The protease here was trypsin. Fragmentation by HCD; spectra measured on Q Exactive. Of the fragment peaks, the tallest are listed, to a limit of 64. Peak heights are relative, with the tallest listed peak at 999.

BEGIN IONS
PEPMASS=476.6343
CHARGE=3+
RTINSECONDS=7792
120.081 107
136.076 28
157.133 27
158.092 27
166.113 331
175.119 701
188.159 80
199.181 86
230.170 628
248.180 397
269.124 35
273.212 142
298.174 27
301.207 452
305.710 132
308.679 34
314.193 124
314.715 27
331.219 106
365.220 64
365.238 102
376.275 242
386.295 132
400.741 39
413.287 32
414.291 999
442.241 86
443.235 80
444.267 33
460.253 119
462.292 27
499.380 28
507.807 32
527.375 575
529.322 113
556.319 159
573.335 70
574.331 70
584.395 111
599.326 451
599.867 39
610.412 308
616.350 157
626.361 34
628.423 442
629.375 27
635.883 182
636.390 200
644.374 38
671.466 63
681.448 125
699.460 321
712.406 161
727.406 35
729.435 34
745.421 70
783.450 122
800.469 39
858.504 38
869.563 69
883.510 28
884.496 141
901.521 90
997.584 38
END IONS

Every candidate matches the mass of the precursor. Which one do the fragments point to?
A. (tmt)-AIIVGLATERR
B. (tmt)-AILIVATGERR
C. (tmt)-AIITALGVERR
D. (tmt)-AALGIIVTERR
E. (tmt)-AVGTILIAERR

Option C.

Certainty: firm
Peak annotations:
158.092 y1-NH3
166.113 y2++
175.119 y1
230.170 intact tag
273.212 a1
301.207 b1
308.679 y5++
314.193 y2-NH3
331.219 y2
365.220 y6++
386.295 a2
400.741 y7++
414.291 b2
442.241 GVER internal
443.235 y3-NH3
499.380 a3
507.807 y9++
527.375 b3
599.326 y5-NH3
610.412 b4-H2O
616.350 y5
628.423 b4
671.466 a5
681.448 b5-H2O
699.460 b5
712.406 y6-NH3
729.435 y6
783.450 y7-NH3
800.469 y7
869.563 b7
883.510 y8-H2O
884.496 y8-NH3
901.521 y8
997.584 y9-NH3